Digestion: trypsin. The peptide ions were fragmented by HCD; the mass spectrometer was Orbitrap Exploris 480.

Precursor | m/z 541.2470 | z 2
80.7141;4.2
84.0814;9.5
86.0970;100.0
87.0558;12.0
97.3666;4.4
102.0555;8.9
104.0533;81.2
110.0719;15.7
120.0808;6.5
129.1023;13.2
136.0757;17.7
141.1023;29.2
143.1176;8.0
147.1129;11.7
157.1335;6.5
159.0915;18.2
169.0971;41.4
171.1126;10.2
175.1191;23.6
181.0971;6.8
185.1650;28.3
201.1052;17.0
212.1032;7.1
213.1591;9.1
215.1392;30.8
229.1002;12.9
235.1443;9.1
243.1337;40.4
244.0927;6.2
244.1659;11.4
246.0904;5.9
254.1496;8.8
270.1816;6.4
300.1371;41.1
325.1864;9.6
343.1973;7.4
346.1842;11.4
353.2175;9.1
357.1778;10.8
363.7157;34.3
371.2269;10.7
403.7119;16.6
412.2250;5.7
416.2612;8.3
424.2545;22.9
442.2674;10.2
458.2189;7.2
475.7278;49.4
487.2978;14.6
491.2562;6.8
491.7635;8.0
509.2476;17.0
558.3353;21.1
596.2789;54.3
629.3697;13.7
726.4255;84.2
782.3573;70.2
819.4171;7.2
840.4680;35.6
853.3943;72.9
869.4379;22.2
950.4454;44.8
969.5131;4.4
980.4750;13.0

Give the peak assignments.
87.0558 (Imm-N), 104.0533 (Imm-M), 136.0757 (Imm-Y), 159.0915 (Imm-W), 175.1191 (y1), 201.1052 (a2), 229.1002 (b2), 300.1371 (b3), 346.1842 (y3), 475.7278 (y8^2), 509.2476 (y4), 596.2789 (y5), 782.3573 (y6), 853.3943 (y7), 950.4454 (y8)

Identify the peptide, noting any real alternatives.
1) MPAWSYGNR | very strong
Probably mixed in: LENPAAALQR, 2+, precursor 541.80. Ions: 243.1337 (b2), 357.1778 (b3), 416.2612 (y3), 487.2978 (y4), 558.3353 (y5), 629.3697 (y6), 726.4255 (y7), 840.4680 (y8), 969.5131 (y9)